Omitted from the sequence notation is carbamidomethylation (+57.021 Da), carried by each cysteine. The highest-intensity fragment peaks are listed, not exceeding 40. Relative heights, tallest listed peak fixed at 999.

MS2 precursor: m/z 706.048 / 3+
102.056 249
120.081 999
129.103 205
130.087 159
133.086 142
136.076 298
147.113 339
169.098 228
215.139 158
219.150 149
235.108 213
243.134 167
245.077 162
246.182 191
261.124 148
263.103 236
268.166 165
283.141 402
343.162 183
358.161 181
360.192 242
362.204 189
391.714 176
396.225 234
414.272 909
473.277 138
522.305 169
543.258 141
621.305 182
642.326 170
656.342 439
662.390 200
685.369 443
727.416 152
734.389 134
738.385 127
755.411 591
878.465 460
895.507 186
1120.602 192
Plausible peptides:
#1 HSLALYPLITCLLCVSQK: highly likely, 90%
Mods: only the fixed ones | Theoretical neutral mass: 2115.1221 Da | Bonds covered: 8 of 17 | Protein match: Protein furry homolog-like (FRYL, O94915) | Location: 309-326 | Residues the ladder does not order: H1-L5, I9-L12, C14-V15, S16-Q17
Annotated peaks:
y1 +K 147.11
y3 +SQ 362.20
y5 +CV 621.31
y6 +L 734.39
b5 522.31
b6 +Y 685.37
b7^2+ +P 391.71
b8 +L 895.51
y1-18 129.10
y1-17 130.09
imm. Y 136.08

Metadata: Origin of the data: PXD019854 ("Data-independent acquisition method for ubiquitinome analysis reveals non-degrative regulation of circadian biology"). Biological source: Homo sapiens. The sample: strain: U2OS; material: cells; treatment: MG132 (proteasome inhibitor); dose: 10 µM; time: 4 h; medium: DMEM with 10% fetal bovine serum; extract: diGly (K-ε-GG) antibody enrichment; fraction: pool P2. Digestion: trypsin. Instrument and fragmentation method: Q Exactive, HCD.